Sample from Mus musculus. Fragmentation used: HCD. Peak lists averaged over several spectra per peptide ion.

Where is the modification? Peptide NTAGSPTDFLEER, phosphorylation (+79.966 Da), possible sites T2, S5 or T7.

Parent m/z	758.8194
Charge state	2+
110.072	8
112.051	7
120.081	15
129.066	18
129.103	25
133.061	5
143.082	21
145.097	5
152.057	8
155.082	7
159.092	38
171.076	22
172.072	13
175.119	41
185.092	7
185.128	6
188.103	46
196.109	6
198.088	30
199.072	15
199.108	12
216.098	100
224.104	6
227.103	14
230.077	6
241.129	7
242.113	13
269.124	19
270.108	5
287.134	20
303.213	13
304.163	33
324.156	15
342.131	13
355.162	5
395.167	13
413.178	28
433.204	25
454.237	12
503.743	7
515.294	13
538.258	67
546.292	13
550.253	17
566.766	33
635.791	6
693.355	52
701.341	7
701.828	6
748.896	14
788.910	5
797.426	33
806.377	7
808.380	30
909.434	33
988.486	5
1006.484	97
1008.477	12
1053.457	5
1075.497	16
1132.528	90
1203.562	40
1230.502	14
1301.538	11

The signal assigned to y8²⁺ at 503.743, y7 at 909.434 and y8 at 1006.484 is compatible with S5 and not with T7. Supporting ion data: b2 at 216.098, y10 at 1230.502 and y11 at 1301.538. Fit: S5, not T2. Position of the modification: S5. Written out: NTAGS(ph)PTDFLEER.

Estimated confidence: confident, 99%
Assignments:
  175.119 y1 +R
  304.163 y2 +E
  433.204 y3 +E
  546.292 y4 +L
  693.355 y5 +F
  808.380 y6 +D
  909.434 y7 +T
  1006.484 y8 +P
  503.743 y8²⁺
  1230.502 y10 +GS(ph)
  1301.538 y11 +A
  216.098 b2 +NT
  287.134 b3 +A
  988.486 y8-H2O
  1075.497 y9-H3PO4
  538.258 y9-H3PO4²⁺
  1132.528 y10-H3PO4
  566.766 y10-H3PO4²⁺
  1203.562 y11-H3PO4
  198.088 b2-H2O
  199.072 b2-NH3
  269.124 b3-H2O
  270.108 b3-NH3
  413.178 b5-H3PO4
  188.103 a2
  129.066 internal AG
  199.108 internal PT
  120.081 Imm-F